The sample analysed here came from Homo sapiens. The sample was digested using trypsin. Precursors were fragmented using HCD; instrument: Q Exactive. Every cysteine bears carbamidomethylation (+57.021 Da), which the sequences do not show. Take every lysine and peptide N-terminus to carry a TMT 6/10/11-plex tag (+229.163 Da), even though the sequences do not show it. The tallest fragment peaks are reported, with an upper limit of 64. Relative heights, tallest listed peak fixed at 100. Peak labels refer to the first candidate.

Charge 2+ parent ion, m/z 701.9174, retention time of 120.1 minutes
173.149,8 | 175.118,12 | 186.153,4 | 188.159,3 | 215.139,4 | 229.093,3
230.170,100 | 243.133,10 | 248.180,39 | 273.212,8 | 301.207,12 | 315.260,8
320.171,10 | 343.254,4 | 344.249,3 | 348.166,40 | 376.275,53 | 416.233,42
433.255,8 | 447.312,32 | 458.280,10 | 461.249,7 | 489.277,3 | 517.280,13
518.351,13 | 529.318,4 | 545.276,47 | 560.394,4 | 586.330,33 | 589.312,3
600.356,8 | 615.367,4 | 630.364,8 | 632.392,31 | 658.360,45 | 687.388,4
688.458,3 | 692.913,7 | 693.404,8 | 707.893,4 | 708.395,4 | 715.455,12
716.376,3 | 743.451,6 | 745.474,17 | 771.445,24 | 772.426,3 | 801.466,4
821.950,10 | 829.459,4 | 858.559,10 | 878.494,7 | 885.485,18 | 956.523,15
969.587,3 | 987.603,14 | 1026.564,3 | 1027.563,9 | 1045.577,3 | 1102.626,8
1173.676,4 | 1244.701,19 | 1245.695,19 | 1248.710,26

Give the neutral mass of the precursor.
The m/z less the proton mass (1.00728), all multiplied by 2, is 1401.820 Da.

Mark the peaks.
376.28 -> y_1 +K | 447.31 -> y_2 +A | 518.35 -> y_3 +A | 632.39 -> y_4 +N | 745.47 -> y_5 +I | 858.56 -> y_6 +L | 987.60 -> y_7 +E | 1102.63 -> y_8 +D | 301.21 -> b_1 +A | 416.23 -> b_2 +D | 545.28 -> b_3 +E | 658.36 -> b_4 +L | 771.45 -> b_5 +I | 885.49 -> b_6 +N | 956.52 -> b_7 +A | 1027.56 -> b_8 +A | 615.37 -> y_4-NH3 | 969.59 -> y_7-H2O | 273.21 -> a_1 | 517.28 -> a_3 | 630.36 -> a_4 | 743.45 -> a_5 | 692.91 -> p-H2O++ | 693.40 -> p-NH3++ | 215.14 -> int EL-CO | 243.13 -> int EL | 230.17 -> cleaved tag

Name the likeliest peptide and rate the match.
{"ADELINAAK": "99%"}